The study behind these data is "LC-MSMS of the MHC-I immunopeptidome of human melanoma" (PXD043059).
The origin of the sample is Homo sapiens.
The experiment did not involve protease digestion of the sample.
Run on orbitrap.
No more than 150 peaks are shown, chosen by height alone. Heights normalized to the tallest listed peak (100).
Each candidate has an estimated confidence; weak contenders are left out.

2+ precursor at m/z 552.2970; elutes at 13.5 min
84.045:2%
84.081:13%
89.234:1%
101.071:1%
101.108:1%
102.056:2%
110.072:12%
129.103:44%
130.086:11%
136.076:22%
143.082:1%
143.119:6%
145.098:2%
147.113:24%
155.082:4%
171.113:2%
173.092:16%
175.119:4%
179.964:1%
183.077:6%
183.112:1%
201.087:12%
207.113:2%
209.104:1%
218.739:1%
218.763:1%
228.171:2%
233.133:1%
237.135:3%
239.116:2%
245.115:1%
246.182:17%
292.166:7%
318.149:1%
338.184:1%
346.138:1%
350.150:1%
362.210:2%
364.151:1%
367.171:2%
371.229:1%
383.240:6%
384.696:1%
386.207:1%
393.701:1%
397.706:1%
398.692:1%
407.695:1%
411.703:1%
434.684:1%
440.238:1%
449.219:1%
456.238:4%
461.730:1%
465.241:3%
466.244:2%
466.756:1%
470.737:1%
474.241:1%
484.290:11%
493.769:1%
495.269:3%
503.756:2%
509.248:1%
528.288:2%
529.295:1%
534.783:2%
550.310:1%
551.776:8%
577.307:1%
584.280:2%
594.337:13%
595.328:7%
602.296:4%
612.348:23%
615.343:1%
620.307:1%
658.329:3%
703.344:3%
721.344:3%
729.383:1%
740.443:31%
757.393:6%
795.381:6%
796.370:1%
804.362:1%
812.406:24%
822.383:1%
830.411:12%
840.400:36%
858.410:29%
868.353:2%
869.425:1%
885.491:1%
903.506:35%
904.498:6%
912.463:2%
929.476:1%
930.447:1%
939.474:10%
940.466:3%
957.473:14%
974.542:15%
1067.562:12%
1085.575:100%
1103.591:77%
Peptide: EAYKQTHVK
Reliability: almost certain, 99%
Elemental formula: C49H78N14O15
Precursor mass error: +2.1 ppm
Intensity explained: 69%
Bonds covered: 8 of 8
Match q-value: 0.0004
Taxon: Homo sapiens
Observed mass: 1102.579 Da
Residues whose order the peaks leave open: none
Fragment assignments:
imm E-H2O 84.045
imm K-NH3 84.081
imm Q 101.071
imm K 101.108
a(1) 102.056
imm H 110.072
y(1)-H2O 129.103
y(1)-NH3 130.086
imm Y 136.076
y(1) 147.113
a(2) 173.092
b(2)-H2O 183.077
b(2) 201.087
y(2)-H2O 228.171
internal HV 237.135
internal TH 239.116
y(2) 246.182
internal YK 292.166
internal THV 338.184
b(3)-H2O 346.138
y(6)-NH3^2 362.210
b(3) 364.151
internal QTH 367.171
y(3) 383.240
internal QTHV 466.244
b(8)-NH3^2 470.737
b(4)-H2O 474.241
y(4) 484.290
internal KQTH 495.269
y(5)-H2O 594.337
y(5)-NH3 595.328
b(5)-H2O 602.296
y(5) 612.348
b(5) 620.307
b(6)-H2O 703.344
b(6) 721.344
y(6) 740.443
a(7) 830.411
b(7)-H2O 840.400
b(7) 858.410
y(7)-H2O 885.491
y(7) 903.506
b(8)-H2O 939.474
b(8) 957.473
y(8) 974.542
prec 1103.591